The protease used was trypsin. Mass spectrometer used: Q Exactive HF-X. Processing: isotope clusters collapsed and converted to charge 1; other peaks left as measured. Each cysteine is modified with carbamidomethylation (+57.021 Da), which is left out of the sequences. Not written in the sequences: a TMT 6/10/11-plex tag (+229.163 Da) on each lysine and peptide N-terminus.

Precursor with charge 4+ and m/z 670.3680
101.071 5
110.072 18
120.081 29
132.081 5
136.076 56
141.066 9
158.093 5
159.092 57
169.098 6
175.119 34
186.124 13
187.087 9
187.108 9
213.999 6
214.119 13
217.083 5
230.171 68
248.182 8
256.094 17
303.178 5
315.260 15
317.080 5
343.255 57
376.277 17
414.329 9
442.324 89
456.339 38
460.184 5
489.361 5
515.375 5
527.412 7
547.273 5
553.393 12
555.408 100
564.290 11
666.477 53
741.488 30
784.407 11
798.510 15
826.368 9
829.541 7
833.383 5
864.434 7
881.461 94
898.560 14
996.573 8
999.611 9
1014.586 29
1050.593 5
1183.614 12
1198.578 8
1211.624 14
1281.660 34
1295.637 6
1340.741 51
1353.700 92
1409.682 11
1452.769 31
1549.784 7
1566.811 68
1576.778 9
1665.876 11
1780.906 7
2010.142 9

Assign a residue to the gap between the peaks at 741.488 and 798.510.
gap=57.022; residue=glycine (G); residue mass=57.021

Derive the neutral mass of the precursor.
2677.443 Da, the result of (m/z minus 1.00728) times 4.

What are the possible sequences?
LVIWGTDVNVAACKENFQR (confident)

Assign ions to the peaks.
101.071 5 Q immonium
110.072 18 none
120.081 29 F immonium
132.081 5 none
136.076 56 none
141.066 9 none
158.093 5 y1-NH3
159.092 57 W immonium
169.098 6 none
175.119 34 y1
186.124 13 internal-VN-CO
187.087 9 none
187.108 9 none
213.999 6 none
214.119 13 internal-VN
217.083 5 internal-TD
230.171 68 intact tag
248.182 8 none
256.094 17 none
303.178 5 y2
315.260 15 a1
317.080 5 none
343.255 57 b1
376.277 17 none
414.329 9 a2
442.324 89 b2
456.339 38 none
460.184 5 internal-WGTD
489.361 5 none
515.375 5 none
527.412 7 a3
547.273 5 none
553.393 12 none
555.408 100 b3
564.290 11 y4
666.477 53 none
741.488 30 b4
784.407 11 none
798.510 15 b5
826.368 9 none
829.541 7 none
833.383 5 none
864.434 7 none
881.461 94 none
898.560 14 none
996.573 8 b7-H2O
999.611 9 none
1014.586 29 b7
1050.593 5 y6
1183.614 12 none
1198.578 8 none
1211.624 14 none
1281.660 34 y8
1295.637 6 none
1340.741 51 none
1353.700 92 none
1409.682 11 none
1452.769 31 none
1549.784 7 none
1566.811 68 none
1576.778 9 none
1665.876 11 none
1780.906 7 none
2010.142 9 none